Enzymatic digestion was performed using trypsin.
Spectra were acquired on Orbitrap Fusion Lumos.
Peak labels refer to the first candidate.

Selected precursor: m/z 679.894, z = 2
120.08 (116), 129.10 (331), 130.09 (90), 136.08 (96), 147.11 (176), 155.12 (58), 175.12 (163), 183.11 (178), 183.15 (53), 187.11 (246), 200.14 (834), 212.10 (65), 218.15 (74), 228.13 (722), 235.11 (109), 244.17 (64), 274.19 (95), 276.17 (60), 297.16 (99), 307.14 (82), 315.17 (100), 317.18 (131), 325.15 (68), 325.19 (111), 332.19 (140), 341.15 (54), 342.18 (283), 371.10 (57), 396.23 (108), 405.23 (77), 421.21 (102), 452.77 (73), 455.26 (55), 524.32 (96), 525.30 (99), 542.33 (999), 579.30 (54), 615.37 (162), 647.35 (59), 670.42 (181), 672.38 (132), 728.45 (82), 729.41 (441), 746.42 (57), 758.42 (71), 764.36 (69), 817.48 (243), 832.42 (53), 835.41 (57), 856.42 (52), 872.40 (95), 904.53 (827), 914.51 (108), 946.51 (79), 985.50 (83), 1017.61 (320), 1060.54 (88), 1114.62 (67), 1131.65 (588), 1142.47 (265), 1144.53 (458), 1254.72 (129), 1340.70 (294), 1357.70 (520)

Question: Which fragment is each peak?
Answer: y1-H2O+ (129.10) | y1-NH3+ (130.09) | y1+ (147.11) | a2+ (200.14) | y2+ (218.15) | b2+ (228.13) | int(SF) (235.11) | int(FK) (276.17) | y3-NH3+ (315.17) | b3-NH3+ (325.15) | int(PLN) (325.19) | y3+ (332.19) | b3+ (342.18) | int(PLNA) (396.23) | y8++ (452.77) | b4+ (455.26) | y5-NH3+ (525.30) | y5+ (542.33) | y6+ (670.42) | y8+ (904.53) | b8+ (914.51) | y9+ (1017.61) | y10-NH3+ (1114.62) | y10+ (1131.65)

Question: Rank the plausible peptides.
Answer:
  NLNISFKPLNAK (prob. 0.99)

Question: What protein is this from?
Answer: Dehydrogenase (g.26081, A0A1B6FNP9, Cuerna arida), residues 208 to 219 (shared; other genes: 1).

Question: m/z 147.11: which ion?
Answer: The peak at m/z 147.11 belongs to y1+, i.e. the last residue (K), charge 1+.

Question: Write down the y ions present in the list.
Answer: y1, y2, y3, y5, y6, y8, y9 and y10.

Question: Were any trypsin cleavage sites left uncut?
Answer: No.